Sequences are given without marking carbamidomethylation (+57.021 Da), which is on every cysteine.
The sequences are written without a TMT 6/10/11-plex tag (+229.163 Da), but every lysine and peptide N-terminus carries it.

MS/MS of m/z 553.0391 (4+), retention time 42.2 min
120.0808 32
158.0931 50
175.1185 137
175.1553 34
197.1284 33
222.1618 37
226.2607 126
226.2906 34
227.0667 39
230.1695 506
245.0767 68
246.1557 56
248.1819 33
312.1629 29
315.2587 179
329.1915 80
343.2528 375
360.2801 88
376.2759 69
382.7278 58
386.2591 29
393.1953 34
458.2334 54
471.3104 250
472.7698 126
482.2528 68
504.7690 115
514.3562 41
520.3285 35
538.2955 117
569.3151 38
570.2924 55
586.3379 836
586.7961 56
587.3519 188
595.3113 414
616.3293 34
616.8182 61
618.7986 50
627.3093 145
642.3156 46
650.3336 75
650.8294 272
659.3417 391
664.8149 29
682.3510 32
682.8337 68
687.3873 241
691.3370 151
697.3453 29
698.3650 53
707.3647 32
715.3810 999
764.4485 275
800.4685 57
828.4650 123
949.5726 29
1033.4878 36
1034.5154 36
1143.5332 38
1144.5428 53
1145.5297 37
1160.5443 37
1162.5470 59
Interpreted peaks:
ion	m/z
y1 +R	175.1185
y2 +A	246.1557
y6^2	504.7690
y7^2 +M	570.2924
y8^2 +N	627.3093
y9^2 +Q	691.3370
b1 +L	343.2528
b2 +Q	471.3104
b3 +D	586.3379
b4 +E	715.3810
b5 +I	828.4650
y1-NH3	158.0931
y3-CH4SO	329.1915
y4-CH4SO	458.2334
y6-CH4SO^2	472.7698
y8-CH4SO^2	595.3113
y8-NH3^2	618.7986
y9-CH4SO^2	659.3417
b3-NH3	569.3151
a1	315.2587
a4	687.3873
a5	800.4685
internal DE-H2O	227.0667
internal DE	245.0767
tag ion	230.1695
Sequences that fit: {"LQDEIQNMKEEM[Oxidation]AR": 0.98}
PTMs: oxidation on M12
Formula: C86[13C]8H159N23[15N]2O31S2
Intensity explained: 69%
Bond coverage: 10 of 13
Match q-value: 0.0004
Taxon: Homo sapiens

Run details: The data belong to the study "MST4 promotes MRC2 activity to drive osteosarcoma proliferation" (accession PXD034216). Source organism: Homo sapiens. The digestion used trypsin. Note that the data were acquired on Orbitrap Fusion with HCD fragmentation.